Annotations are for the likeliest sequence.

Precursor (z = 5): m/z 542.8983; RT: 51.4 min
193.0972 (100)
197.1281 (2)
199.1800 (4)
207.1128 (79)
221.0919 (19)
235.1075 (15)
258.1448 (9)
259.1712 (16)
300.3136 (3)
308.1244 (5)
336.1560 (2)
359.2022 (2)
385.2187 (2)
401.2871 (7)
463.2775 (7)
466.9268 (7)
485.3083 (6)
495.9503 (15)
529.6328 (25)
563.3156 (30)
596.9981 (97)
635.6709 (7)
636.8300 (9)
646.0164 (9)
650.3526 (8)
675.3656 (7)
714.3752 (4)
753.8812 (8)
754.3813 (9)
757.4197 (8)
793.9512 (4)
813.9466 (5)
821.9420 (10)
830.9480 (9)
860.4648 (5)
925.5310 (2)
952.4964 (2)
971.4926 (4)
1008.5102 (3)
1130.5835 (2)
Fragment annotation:
ion	m/z
y2-NH3	258.1448
y4	485.3083
y14²⁺	813.9466
b9	971.4926
b6	714.3752
y17-H2O²⁺	925.5310
b17²⁺	952.4964
b3	385.2187
Interpretation: IDRLTDEGAIHVNDRVVPQPPLQK (confidence 0.90)
Modified residues: none
Precursor error: -0.4 ppm
Explained intensity: 6%
Bond coverage: 6 of 23
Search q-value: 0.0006
From protein: SEC24 homolog B, COPII coat complex component (Sec24b, Q80ZX0)
Residues: 1107-1130
Protein's organism: Mus musculus
Residues whose order the peaks leave open: I1-R3, L4-D6, E7-A9, H11-V17, P18-P20, P21-K24

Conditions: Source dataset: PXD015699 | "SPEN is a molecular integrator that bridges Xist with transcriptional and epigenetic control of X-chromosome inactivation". The sample was obtained from Mus musculus. The sample: material: nuclear extract; extract: GFP-trap immunoprecipitate. The protease here was trypsin. The fragmentation method was HCD, and the measurements were made on Q Exactive HF-X.